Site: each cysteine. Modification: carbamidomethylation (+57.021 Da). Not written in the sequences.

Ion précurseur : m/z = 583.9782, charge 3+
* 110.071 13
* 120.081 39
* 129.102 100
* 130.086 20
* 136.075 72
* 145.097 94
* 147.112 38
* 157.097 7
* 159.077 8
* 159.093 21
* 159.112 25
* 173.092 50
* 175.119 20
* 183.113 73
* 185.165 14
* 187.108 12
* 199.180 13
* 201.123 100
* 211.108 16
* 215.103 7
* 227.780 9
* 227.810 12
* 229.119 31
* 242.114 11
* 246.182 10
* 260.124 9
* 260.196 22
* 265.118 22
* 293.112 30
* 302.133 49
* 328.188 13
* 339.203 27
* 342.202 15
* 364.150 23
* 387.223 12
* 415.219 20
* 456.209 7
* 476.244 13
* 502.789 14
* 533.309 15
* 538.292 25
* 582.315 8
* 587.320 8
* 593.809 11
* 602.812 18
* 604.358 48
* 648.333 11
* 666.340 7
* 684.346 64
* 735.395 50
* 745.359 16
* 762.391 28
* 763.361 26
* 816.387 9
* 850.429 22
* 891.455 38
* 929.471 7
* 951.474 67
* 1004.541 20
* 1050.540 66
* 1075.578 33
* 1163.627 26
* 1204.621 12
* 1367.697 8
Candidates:
- TASVDIIVTDMPFGKR 99%
PTMs: none
Formula: C77H128N20O24S
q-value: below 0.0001
Protein match: tRNA (guanine(6)-N(2))-methyltransferase THUMP3 (Thumpd3, P97770)
Location: 399-414
Residues the ladder does not order: T1-A2, V4-I6, P12-K15
Peak annotations: 175.119 (y1+); 604.358 (y5+); 735.395 (y6+); 850.429 (y7+); 951.474 (y8+); 476.244 (y8++); 1050.540 (y9+); 1163.627 (y10+); 582.315 (y10++); 173.092 (b2+); 260.124 (b3+); 242.114 (b3-H2O+); 456.209 (b5-H2O+); 145.097 (a2+); 302.133 (int SVD); 328.188 (int VDI); 342.202 (int DII); 415.219 (int SVDI); 120.081 (imm. F)
Probable co-eluting peptide: EVGVYEALKDDSWLK (3+, m/z 584.63): 147.112 (y1+); 229.119 (b2+); 260.196 (y2+); 533.309 (y4+); 648.333 (y5+); 763.361 (y6+); 891.455 (y7+); 1004.541 (y8+); 1075.578 (y9+); 1204.621 (y10+)

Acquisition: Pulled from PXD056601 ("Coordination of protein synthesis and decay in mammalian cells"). In terms of species, the sample is from Mus musculus. Enzyme: trypsin. MS/MS on Orbitrap Exploris 480, fragmentation by HCD.